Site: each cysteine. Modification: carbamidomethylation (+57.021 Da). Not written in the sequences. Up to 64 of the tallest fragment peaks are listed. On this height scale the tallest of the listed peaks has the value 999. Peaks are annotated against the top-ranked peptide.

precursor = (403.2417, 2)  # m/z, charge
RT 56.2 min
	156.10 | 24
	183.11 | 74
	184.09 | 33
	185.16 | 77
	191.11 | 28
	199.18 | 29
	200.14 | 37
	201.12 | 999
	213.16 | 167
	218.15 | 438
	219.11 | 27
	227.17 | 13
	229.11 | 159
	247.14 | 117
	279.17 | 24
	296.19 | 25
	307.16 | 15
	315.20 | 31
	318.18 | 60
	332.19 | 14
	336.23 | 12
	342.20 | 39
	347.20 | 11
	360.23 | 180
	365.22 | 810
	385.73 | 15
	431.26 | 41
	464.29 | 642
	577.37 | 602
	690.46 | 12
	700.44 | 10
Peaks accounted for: y2 218.15, y3 365.22, y4 464.29, y5 577.37, y6 690.46, b2 229.11, b3 342.20, y3-H2O 347.20, a2 201.12, internal-VF 247.14, internal-VFA 318.18, internal-IVF 360.23, internal-IVFA 431.26
First choice: DLIVFAK
Assignment confidence: firm, 99%
Close rivals: none found
Molecular formula: C39H64N8O10
Precursor mass error: -7.1 ppm
Intensity explained: 86%
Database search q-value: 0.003
Protein match: Tail tubular protein B (gp34, A9J7C0)
Neutral mass: 804.469 Da
Order not shown by the fragments: A6-K7

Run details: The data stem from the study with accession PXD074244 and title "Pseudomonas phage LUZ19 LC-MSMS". The sample originates from Pseudomonas phage LUZ19. The proteins underwent trypsin digestion. Instrument for these spectra: impact II.